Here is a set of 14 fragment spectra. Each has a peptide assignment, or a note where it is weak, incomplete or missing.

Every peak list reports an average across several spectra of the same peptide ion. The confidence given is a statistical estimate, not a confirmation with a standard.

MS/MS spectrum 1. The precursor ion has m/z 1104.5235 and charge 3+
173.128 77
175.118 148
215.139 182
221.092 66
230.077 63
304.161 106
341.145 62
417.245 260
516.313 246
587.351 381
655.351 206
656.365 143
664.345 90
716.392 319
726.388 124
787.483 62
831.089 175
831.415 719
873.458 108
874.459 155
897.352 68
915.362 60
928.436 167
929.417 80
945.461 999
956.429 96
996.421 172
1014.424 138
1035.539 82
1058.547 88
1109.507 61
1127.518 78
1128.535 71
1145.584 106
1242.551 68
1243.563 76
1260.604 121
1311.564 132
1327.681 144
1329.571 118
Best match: GFKEAEAKELAGWM[Oxidation]C[Carbamidomethyl]DVLDSINDEAVIER [favoured]; else GFKEAEAKELAGW[Oxidation]MC[Carbamidomethyl]DVLDSINDEAVIER [outside chance]
Too few site-determining ions to place the modification firmly.
Fragment assignments, assuming the first: 175.118 = y(1) | 304.161 = y(2) | 417.245 = y(3) | 516.313 = y(4) | 587.351 = y(5) | 716.392 = y(6) | 831.415 = y(7) | 945.461 = y(8) | 1058.547 = y(9) | 1145.584 = y(10) | 1260.604 = y(11) | 1127.518 = b(20)^2 | 928.436 = y(8)-17 | 230.077 = internal-ND

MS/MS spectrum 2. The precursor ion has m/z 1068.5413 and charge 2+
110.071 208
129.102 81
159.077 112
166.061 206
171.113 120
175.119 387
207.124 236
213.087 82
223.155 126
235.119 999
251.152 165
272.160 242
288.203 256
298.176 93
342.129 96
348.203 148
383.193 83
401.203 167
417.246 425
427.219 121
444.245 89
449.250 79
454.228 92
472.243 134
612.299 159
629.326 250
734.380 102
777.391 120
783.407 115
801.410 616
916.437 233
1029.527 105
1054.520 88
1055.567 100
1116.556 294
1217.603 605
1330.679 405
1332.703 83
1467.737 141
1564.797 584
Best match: TGLEAAPHLTC[Carbamidomethyl]IDATPAELR [probable]
Elemental formula: C91H150N26O31S
Explained intensity: 29%
Bond coverage: 8 of 19
Fragment assignments: 175.119 = y(1) | 288.203 = y(2) | 417.246 = y(3) | 159.077 = b(2) | 272.160 = b(3) | 401.203 = b(4) | 472.243 = b(5) | 777.391 = b(8) | 383.193 = b(4)-18 | 454.228 = b(5)-18 | 444.245 = a(5) | 348.203 = internal-PHL | 449.250 = internal-PHLT | 110.071 = Imm-H

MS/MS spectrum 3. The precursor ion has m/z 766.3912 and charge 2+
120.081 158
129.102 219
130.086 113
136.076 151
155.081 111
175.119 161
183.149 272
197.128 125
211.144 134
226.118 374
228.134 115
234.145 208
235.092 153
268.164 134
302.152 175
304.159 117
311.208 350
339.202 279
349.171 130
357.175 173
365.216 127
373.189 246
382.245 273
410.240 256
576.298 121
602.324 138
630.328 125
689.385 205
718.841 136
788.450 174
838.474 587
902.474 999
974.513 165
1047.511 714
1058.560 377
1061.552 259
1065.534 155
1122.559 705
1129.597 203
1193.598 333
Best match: LNNQ[Deamidated]SWVLNIDSK [uncertain]; else LNN[Deamidated]QSWVLNIDSK [outside chance]
Too few site-determining ions to place the modification firmly.
Fragment assignments, assuming the first: 234.145 = y(2) | 349.171 = y(3) | 576.298 = y(5) | 689.385 = y(6) | 788.450 = y(7) | 1061.552 = y(9) | 228.134 = b(2) | 129.102 = y(1)-18 | 130.086 = y(1)-17

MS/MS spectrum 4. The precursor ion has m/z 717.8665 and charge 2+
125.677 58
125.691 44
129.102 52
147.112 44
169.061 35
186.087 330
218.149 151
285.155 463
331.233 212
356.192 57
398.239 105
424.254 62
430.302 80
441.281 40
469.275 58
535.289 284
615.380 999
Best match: ANVM[Oxidation]NGIDSSVIAK [probable]
Elemental formula: C59H103N17O22S
Explained intensity: 44%
Bond coverage: 6 of 13
Fragment assignments: 147.112 = y(1) | 218.149 = y(2) | 331.233 = y(3) | 430.302 = y(4) | 186.087 = b(2) | 285.155 = b(3) | 129.102 = y(1)-18 | 169.061 = b(2)-17

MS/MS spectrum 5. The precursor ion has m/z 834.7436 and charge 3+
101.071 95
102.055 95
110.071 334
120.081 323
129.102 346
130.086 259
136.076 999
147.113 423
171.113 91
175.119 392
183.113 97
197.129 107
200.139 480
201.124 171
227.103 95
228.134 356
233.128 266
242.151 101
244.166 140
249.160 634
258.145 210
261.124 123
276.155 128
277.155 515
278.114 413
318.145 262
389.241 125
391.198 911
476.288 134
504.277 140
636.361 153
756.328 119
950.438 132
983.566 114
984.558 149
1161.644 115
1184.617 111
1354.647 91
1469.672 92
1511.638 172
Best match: LYNIVPYGIDATGHIDYADLEK + a sodium ion in place of a proton (+21.982 Da) (site open) [probable]
Fragment assignments: 147.113 = y(1) | 276.155 = y(2) | 389.241 = y(3) | 950.438 = y(17)^2 | 277.155 = b(2) | 391.198 = b(3) | 504.277 = b(4) | 129.102 = y(1)-18 | 130.086 = y(1)-17 | 258.145 = y(2)-18 | 249.160 = a(2) | 476.288 = a(4) | 171.113 = internal-GI | 197.129 = internal-VP | 200.139 = internal-NI-28 | 228.134 = internal-NI | 233.128 = internal-PY-28 | 261.124 = internal-PY | 278.114 = internal-YN | 318.145 = internal-PYG | 102.055 = Imm-E | 110.071 = Imm-H | 136.076 = Imm-Y

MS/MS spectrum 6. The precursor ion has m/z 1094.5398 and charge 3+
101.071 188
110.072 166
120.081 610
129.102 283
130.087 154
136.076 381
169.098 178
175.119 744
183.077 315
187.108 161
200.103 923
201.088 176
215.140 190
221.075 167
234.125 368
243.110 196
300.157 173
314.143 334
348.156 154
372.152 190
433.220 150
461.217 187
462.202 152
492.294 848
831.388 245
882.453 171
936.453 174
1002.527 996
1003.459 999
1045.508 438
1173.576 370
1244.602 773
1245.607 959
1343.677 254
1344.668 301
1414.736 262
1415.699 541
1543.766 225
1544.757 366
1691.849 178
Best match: KM[Oxidation]TPISGGFANKTQNFEAVAQYQFDFGLR [probable]
Elemental formula: C148H221N39O44S
Explained intensity: 51%
Bond coverage: 9 of 28
Fragment assignments: 175.119 = y(1) | 492.294 = y(4) | 882.453 = y(7) | 1045.508 = y(8) | 1173.576 = y(9) | 1244.602 = y(10) | 1343.677 = y(11) | 1414.736 = y(12) | 1543.766 = y(13) | 433.220 = y(7)-17^2 | 300.157 = internal-EAV | 348.156 = internal-FEA | 462.202 = internal-NFEA | 101.071 = Imm-Q | 120.081 = Imm-F | 136.076 = Imm-Y | 1245.607 = y(10) isotope | 1344.668 = y(11) isotope | 1544.757 = y(13) isotope

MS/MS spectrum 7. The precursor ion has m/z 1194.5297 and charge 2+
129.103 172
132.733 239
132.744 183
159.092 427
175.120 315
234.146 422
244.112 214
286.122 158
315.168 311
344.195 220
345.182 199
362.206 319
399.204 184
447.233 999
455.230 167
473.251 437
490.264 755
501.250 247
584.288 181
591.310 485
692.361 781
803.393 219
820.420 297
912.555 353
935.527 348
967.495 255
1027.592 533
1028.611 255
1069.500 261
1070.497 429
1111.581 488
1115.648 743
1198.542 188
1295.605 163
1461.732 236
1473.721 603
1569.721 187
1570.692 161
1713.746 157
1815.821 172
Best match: SGIGWTG[Oxidation]SGGEQQC[Carbamidomethyl]FQTTGAQSK [secure]
Elemental formula: C98H150N30O38S
Explained intensity: 45%
Bond coverage: 10 of 22
Fragment assignments: 234.146 = y(2) | 362.206 = y(3) | 490.264 = y(5) | 591.310 = y(6) | 692.361 = y(7) | 820.420 = y(8) | 967.495 = y(9) | 1713.746 = y(16) | 315.168 = b(4) | 501.250 = b(5) | 129.103 = y(1)-18 | 344.195 = y(3)-18 | 345.182 = y(3)-17 | 803.393 = y(8)-17 | 584.288 = b(6)-18 | 473.251 = a(5) | 244.112 = internal-GW | 159.092 = Imm-W

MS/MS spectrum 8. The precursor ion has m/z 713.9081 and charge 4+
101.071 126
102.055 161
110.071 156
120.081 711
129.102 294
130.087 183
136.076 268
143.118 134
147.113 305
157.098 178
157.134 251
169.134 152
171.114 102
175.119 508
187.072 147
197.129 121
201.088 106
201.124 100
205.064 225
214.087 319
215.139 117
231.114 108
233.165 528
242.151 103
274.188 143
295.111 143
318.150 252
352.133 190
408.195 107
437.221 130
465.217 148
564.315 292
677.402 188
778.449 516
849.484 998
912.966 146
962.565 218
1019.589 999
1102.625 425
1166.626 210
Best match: LGLEGKLVQQFTKIFMGLATIFLER [probable]
Elemental formula: C134H218N32O34S
Explained intensity: 52%
Bond coverage: 8 of 24
Fragment assignments: 175.119 = y(1) | 564.315 = y(4) | 677.402 = y(5) | 778.449 = y(6) | 849.484 = y(7) | 962.565 = y(8) | 1019.589 = y(9) | 171.114 = b(2) | 143.118 = a(2) | 187.072 = internal-EG | 197.129 = internal-TI-18 | 215.139 = internal-TI | 242.151 = internal-GLA | 101.071 = Imm-Q | 102.055 = Imm-E | 120.081 = Imm-F

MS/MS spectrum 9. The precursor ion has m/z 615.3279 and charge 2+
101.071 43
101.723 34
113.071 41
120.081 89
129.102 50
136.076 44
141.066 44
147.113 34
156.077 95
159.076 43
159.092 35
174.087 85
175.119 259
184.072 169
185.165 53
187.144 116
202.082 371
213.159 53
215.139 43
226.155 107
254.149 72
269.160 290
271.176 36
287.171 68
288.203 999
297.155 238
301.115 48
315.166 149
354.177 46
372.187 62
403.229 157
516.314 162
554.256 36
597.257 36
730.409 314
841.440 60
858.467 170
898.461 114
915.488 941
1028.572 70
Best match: GT[Carbamyl]LGQDVIDIR [secure]
Elemental formula: C51H88N16O19
Explained intensity: 80%
Bond coverage: 8 of 10
Fragment assignments: 175.119 = y(1) | 288.203 = y(2) | 403.229 = y(3) | 516.314 = y(4) | 730.409 = y(6) | 858.467 = y(7) | 915.488 = y(8) | 1028.572 = y(9) | 202.082 = b(2) | 315.166 = b(3) | 372.187 = b(4) | 271.176 = y(2)-17 | 841.440 = y(7)-17 | 898.461 = y(8)-17 | 184.072 = b(2)-18 | 297.155 = b(3)-18 | 354.177 = b(4)-18 | 597.257 = b(6)-18 | 174.087 = a(2) | 287.171 = a(3) | 185.165 = internal-VI-28 | 213.159 = internal-VI | 301.115 = internal-GQD | 101.071 = Imm-Q

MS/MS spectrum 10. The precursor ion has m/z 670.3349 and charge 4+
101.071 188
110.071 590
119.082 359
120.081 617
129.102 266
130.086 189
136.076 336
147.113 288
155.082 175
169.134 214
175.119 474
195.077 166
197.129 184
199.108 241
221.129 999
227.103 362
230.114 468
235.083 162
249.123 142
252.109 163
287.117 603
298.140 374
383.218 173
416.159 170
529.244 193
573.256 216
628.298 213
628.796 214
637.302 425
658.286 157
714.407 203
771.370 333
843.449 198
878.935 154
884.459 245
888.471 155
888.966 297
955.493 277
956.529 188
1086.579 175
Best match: IGIMSRTFGEAACQQELEAFLAHR [uncertain]
Fragment assignments: 175.119 = y(1) | 383.218 = y(3) | 714.407 = y(6) | 843.449 = y(7) | 956.529 = y(8) | 888.471 = b(8)-18 | 101.071 = Imm-Q | 110.071 = Imm-H | 120.081 = Imm-F

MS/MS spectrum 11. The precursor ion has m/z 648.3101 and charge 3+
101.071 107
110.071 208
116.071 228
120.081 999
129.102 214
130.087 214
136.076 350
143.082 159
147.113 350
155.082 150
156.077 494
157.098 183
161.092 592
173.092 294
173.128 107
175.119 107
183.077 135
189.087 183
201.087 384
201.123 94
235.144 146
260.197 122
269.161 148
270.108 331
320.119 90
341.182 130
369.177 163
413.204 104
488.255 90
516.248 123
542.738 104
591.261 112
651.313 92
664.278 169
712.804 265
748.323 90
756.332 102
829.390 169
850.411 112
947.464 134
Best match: TSPSIDVAFQAVDQDALK, carrying a potassium ion in place of a proton (+37.956 Da) at an undetermined site [uncertain]
Fragment assignments: 147.113 = y(1) | 260.197 = y(2) | 829.390 = y(15)^2 | 189.087 = b(2) | 129.102 = y(1)-18 | 130.087 = y(1)-17 | 161.092 = a(2) | 101.071 = Imm-Q | 120.081 = Imm-F

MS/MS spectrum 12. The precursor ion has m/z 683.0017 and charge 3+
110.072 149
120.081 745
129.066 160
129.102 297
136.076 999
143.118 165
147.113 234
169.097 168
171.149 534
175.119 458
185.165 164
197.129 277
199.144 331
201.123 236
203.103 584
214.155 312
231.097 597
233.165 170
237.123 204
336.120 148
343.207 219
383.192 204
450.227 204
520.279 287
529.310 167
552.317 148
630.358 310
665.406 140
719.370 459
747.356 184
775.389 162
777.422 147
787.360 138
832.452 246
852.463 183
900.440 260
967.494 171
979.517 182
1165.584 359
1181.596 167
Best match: TEVTYGDVTLDF[Deamidated]GKPFEK [uncertain]
Fragment assignments: 147.113 = y(1) | 520.279 = y(4) | 231.097 = b(2) | 129.102 = y(1)-18 | 630.358 = y(5)-18 | 1165.584 = y(10)-17 | 900.440 = y(16)-17^2 | 203.103 = a(2) | 336.120 = internal-YGD | 120.081 = Imm-F | 136.076 = Imm-Y

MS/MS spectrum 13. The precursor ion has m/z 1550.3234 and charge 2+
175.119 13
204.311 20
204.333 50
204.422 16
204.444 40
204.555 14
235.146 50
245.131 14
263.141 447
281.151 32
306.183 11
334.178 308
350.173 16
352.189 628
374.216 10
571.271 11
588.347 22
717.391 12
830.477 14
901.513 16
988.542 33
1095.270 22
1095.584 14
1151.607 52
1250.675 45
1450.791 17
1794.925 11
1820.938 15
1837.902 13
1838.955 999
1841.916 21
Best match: FVNILM[Oxidation]VDGKKSTAESIVYSALETLAQR [probable]
Elemental formula: C137H227N35O44S
Explained intensity: 59%
Bond coverage: 11 of 27
Fragment assignments: 175.119 = y(1) | 374.216 = y(3) | 588.347 = y(5) | 717.391 = y(6) | 830.477 = y(7) | 901.513 = y(8) | 988.542 = y(9) | 1151.607 = y(10) | 1250.675 = y(11) | 1450.791 = y(13) | 1838.955 = y(17) | 1820.938 = y(17)-18 | 235.146 = internal-VY-28 | 263.141 = internal-VY | 350.173 = internal-VYS

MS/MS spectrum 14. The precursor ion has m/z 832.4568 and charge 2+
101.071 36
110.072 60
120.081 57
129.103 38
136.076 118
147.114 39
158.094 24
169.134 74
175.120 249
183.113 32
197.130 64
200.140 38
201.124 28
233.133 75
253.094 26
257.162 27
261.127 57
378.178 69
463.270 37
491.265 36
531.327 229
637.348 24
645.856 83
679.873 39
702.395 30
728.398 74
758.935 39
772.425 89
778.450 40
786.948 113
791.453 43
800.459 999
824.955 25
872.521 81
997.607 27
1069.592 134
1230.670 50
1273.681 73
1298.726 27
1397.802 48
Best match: M[Oxidation]IIPALDLIDGTVVR, carrying a sodium ion in place of a proton (+21.982 Da) at an undetermined site [probable]
Fragment assignments: 175.120 = y(1) | 531.327 = y(5) | 872.521 = y(8) | 645.856 = y(12)^2 | 702.395 = y(13)^2 | 758.935 = y(14)^2 | 261.127 = b(2) | 158.094 = y(1)-17 | 257.162 = y(2)-17 | 637.348 = y(12)-17^2 | 197.130 = b(2)-64 | 728.398 = b(7)-64 | 1069.592 = b(10)-64 | 233.133 = a(2) | 800.459 = precursor-64^2

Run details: Source organism: Escherichia coli. Fragmentation was carried out by HCD.